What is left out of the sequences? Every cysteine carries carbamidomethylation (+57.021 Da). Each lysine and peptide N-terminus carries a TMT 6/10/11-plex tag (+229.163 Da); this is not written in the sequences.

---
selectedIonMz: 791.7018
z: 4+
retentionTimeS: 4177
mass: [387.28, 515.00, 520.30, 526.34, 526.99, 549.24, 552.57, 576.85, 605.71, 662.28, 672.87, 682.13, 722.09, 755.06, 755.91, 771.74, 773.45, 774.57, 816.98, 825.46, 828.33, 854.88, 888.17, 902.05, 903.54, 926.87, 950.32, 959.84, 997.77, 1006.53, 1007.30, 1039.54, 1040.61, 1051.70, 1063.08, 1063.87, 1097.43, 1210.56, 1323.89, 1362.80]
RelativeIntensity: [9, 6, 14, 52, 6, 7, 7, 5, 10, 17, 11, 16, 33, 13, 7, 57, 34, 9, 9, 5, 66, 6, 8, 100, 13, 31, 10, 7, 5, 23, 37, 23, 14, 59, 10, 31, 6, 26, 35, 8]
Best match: SFQAERPALNVVIFPLLHEGLTDVIR 99%
Modifications: only the fixed ones | Theoretical neutral mass: 3162.7756 Da | Precursor error: +0.8 ppm | Explained intensity: 47% | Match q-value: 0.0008 | Source protein: F-box/LRR-repeat protein 18 (FBXL18, Q96ME1) | Taxon: Homo sapiens | Measured neutral mass: 3162.778 Da
Peak assignments: {"y3": 387.28, "y7": 773.45, "y9": 1039.54, "y9²⁺": 520.30, "y10²⁺": 576.85, "y12": 1362.80, "y12²⁺": 682.13, "b11²⁺": 722.09, "b12²⁺": 771.74, "b13²⁺": 828.33, "b15²⁺": 950.32, "b16²⁺": 1006.53, "b17²⁺": 1063.08, "b18³⁺": 755.06, "b20³⁺": 816.98, "b22³⁺": 888.17, "b23³⁺": 926.87, "b16-H2O²⁺": 997.77, "y7 isotope": 774.57, "y9 isotope": 1040.61}

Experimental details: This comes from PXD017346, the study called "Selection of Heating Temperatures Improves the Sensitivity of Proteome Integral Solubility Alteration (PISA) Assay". The specimen is from Homo sapiens. Enzyme used for proteolysis: trypsin. Measured on Orbitrap Fusion (CID). Low-resolution MS/MS; allow 0.5 m/z on fragment masses.